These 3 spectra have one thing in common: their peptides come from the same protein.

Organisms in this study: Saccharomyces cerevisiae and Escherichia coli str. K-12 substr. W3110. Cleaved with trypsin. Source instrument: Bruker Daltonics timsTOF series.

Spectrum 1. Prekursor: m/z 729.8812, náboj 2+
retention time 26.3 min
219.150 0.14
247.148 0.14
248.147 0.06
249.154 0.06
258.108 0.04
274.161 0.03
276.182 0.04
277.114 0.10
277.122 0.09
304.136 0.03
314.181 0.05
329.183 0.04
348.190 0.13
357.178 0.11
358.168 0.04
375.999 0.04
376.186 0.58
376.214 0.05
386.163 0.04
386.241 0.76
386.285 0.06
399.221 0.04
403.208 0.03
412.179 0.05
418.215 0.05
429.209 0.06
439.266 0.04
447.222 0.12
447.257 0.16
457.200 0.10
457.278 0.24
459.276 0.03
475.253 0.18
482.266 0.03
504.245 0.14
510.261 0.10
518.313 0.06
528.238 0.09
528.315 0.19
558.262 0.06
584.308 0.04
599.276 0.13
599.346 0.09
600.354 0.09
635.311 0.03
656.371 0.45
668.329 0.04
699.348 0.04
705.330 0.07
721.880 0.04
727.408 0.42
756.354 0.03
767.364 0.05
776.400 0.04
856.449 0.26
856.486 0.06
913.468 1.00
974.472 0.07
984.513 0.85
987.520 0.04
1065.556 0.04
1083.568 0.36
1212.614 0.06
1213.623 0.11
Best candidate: VFEVAGEAGAAAPAAK
Confidence in the match: 0.99
Annotation:
219.150	a(2)
247.148	b(2)
258.108	internal-AGE
348.190	a(3)
357.178	internal-EVAG
376.186	b(3)
386.241	y(4)
447.222	internal-FEVA
447.257	a(4)
457.278	y(5)
475.253	b(4)
528.315	y(6)
599.346	y(7)
656.371	y(8)
727.408	y(9)
856.449	y(10)
913.468	y(11)
984.513	y(12)
1065.556	y(13)-H2O
1083.568	y(13)
1212.614	y(14)

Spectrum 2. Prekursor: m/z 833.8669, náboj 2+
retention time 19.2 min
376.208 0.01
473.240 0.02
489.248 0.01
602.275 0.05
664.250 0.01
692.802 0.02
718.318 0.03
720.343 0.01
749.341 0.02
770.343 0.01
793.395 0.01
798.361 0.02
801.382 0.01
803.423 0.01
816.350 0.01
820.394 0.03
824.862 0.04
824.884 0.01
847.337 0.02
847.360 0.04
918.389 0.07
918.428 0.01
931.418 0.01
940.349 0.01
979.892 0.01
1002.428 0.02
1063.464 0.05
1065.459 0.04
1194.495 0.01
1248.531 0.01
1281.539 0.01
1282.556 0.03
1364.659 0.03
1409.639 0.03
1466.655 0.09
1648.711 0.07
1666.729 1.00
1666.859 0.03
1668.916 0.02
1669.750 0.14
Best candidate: AEGKSEFAENDAYVH
Confidence in the match: 0.99
Annotation:
473.240	b(5)
489.248	y(4)
602.275	b(6)
718.318	y(6)
749.341	b(7)
798.361	y(14)^2
820.394	b(8)
824.862	prec-H2O^2
847.360	y(7)
918.389	y(8)
931.418	b(9)-H2O
1063.464	b(10)
1065.459	y(9)
1194.495	y(10)
1281.539	y(11)
1409.639	y(12)
1466.655	y(13)
1666.729	prec

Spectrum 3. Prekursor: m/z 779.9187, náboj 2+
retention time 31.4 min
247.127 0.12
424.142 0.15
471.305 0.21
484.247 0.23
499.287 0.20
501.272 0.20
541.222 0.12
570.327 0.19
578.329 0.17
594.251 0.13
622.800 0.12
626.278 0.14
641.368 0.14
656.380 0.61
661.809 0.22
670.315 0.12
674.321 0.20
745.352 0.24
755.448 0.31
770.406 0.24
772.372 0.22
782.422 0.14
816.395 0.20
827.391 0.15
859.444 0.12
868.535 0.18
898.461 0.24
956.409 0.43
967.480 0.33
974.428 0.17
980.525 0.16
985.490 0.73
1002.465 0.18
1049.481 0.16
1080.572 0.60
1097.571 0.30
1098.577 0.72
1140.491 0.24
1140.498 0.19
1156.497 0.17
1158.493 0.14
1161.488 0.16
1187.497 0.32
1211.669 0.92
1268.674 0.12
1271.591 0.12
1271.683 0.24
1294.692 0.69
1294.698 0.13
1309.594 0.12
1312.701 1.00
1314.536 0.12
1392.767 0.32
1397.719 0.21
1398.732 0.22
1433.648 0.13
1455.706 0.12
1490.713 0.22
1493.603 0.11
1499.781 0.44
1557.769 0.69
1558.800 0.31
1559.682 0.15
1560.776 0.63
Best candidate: VGDKVAAEQSLITVE
Confidence in the match: 0.99
Annotation:
247.127	y(2)
484.247	b(10)-H2O^2
499.287	b(5)
570.327	b(6)
641.368	b(7)
770.406	b(8)
898.461	b(9)
967.480	b(10)-H2O
985.490	b(10)
1080.572	b(11)-H2O
1098.577	b(11)
1211.669	b(12)
1294.698	b(13)-H2O
1312.701	b(13)

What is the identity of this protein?
Dihydrolipoyllysine-residue acetyltransferase component of pyruvate dehydrogenase complex (aceF, P06959, Escherichia coli).

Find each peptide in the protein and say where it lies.
VFEVAGEAGAAAPAAK (176-191), VGDKVAAEQSLITVE (228-242), AEGKSEFAENDAYVH (314-328).

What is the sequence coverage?
Together they cover 46 out of 630 residues (7%).